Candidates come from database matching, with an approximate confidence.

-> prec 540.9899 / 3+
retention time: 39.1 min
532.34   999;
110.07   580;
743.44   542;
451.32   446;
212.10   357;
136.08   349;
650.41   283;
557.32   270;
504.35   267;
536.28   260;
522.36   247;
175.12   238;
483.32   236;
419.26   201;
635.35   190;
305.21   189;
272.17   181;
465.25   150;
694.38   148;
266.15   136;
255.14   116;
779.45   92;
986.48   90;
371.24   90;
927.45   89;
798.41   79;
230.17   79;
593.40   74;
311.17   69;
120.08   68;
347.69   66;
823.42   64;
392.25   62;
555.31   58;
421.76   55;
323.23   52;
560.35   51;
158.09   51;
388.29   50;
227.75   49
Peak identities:
internal PN: 212.10
cleaved tag: 305.21
internal PNV: 311.17
b2+: 419.26
y1+: 451.32
a3+: 504.35
y2+: 522.36
b3+: 532.34
y3+: 593.40
y4+: 650.41
b5+: 743.44
y5+: 779.45
Sequences that fit:
* [TMTpro]-GGIPNVEGAAK[TMTpro]	near certain, 99%
Modifications: a TMTpro tag on the N-terminus and a TMTpro tag on K11
Formula: C59[13C]14H123N15[15N]4O21
Calculated mass: 1619.9492 Da
Share of listed intensity explained: 49%
Bond coverage: 8 of 10
Species: Homo sapiens
Precursor neutral mass: 1619.948 Da

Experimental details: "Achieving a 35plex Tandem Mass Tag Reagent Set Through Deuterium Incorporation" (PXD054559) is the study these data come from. organism=Homo sapiens. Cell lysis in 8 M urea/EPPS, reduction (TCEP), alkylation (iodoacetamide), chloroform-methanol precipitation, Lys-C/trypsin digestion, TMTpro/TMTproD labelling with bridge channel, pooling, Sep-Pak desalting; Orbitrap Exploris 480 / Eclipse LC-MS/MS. Experimental condition: material: cells. Proteins were proteolysed with trypsin. Fragmentation = HCD.